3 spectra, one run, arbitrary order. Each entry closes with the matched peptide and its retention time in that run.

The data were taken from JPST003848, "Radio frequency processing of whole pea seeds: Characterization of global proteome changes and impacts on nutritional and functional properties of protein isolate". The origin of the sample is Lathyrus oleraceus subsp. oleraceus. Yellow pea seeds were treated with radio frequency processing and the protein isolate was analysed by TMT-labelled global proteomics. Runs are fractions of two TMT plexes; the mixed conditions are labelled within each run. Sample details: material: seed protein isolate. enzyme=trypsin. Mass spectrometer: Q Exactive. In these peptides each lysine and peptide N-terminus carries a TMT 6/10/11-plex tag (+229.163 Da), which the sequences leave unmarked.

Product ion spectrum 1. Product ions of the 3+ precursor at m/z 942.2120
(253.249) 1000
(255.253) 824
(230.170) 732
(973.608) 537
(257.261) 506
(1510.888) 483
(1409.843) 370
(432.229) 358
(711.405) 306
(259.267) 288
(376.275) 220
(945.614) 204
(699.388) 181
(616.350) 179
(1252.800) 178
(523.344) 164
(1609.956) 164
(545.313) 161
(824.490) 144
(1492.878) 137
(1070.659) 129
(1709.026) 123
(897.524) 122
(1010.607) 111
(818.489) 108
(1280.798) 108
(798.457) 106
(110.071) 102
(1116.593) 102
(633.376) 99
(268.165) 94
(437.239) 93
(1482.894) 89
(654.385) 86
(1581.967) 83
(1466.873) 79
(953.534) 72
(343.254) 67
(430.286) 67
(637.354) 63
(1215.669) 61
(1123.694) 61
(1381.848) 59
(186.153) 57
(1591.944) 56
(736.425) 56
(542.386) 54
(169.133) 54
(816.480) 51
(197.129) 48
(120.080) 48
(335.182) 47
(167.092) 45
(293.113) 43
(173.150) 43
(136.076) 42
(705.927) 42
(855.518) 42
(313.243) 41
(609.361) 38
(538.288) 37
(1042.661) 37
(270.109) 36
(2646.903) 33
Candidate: SDLAKPPLETVVYEIGMFK
Certainty: 0.99
Other contenders: none close
Interpreted peaks:
y1 +K	376.275
y2 +F	523.344
y3 +M	654.385
y4 +G	711.405
y5 +I	824.490
y6 +E	953.534
y7 +Y	1116.593
y8 +V	1215.669
b2 +SD	432.229
b3 +L	545.313
b4 +A	616.350
b5 +K	973.608
b6 +P	1070.659
b8 +PL	1280.798
b9 +E	1409.843
b10 +T	1510.888
b11 +V	1609.956
b12 +V	1709.026
y3-17	637.354
y10-18^2	699.388
b10-18	1492.878
b11-18	1591.944
a5	945.614
a6	1042.661
a8	1252.800
a9	1381.848
a10	1482.894
a11	1581.967
internal YE	293.113
internal PPLE	437.239
internal PPLET	538.288
internal LAK	542.386
immonium F	120.080
immonium Y	136.076
whole tag	230.170
RT: 88.4 min

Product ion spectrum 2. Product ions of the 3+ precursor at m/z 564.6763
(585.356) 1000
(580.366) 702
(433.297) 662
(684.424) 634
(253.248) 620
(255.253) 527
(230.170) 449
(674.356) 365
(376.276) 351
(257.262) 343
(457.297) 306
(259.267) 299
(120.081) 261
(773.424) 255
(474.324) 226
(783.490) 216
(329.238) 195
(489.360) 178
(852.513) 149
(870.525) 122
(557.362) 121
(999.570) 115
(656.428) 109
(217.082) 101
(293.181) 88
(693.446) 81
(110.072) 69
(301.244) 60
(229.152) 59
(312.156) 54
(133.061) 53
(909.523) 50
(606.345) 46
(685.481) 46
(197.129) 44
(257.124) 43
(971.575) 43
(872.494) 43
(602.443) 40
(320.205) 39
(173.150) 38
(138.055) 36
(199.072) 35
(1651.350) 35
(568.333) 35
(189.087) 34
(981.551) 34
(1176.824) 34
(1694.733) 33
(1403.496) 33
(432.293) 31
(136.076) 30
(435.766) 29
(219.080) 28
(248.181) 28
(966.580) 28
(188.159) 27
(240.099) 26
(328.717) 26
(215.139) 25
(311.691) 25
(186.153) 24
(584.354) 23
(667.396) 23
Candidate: VQQVVSEIFGK
Certainty: 0.99
Other contenders: none close
Interpreted peaks:
y1 +K	376.276
y2 +G	433.297
y3 +F	580.366
y4 +I	693.446
y6 +SE	909.523
b1 +V	329.238
b2 +Q	457.297
b3 +Q	585.356
b4 +V	684.424
b5 +V	783.490
b6 +S	870.525
b7 +E	999.570
b3-17	568.333
b4-17	667.396
b6-18	852.513
b7-18	981.551
a1	301.244
a3	557.362
a4	656.428
a7	971.575
internal SE-28	189.087
internal SE-18	199.072
internal SE	217.082
internal QQ	257.124
immonium F	120.081
whole tag	230.170
RT: 78.2 min

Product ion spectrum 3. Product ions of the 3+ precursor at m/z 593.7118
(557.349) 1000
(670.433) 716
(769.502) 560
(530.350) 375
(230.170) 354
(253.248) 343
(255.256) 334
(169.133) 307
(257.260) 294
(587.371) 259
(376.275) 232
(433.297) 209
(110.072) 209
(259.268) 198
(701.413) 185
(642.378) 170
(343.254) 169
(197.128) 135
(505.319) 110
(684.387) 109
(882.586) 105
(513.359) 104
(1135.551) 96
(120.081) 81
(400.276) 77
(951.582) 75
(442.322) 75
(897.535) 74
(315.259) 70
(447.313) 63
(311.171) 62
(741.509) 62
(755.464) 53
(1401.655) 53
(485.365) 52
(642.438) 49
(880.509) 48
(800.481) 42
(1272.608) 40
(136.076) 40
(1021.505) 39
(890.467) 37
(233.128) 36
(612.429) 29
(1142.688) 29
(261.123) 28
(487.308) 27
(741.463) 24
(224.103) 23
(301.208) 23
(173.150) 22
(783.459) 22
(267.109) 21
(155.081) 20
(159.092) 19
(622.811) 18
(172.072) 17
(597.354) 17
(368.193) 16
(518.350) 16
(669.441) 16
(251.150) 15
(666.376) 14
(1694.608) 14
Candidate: LVDLVIPVNGPGK
Certainty: 0.99
Other contenders: none close
Interpreted peaks:
y1 +K	376.275
y2 +G	433.297
y3 +P	530.350
y4 +G	587.371
y5 +N	701.413
y6 +V	800.481
y7 +P	897.535
b1 +L	343.254
b2 +V	442.322
b3 +D	557.349
b4 +L	670.433
b5 +V	769.502
b6 +I	882.586
y5-17	684.387
y6-17	783.459
y7-17	880.509
a1	315.259
a4	642.438
a5	741.509
internal GP	155.081
internal PV-28	169.133
internal NG	172.072
internal PV	197.128
internal PVN	311.171
internal PVNG	368.193
whole tag	230.170
RT: 77.7 min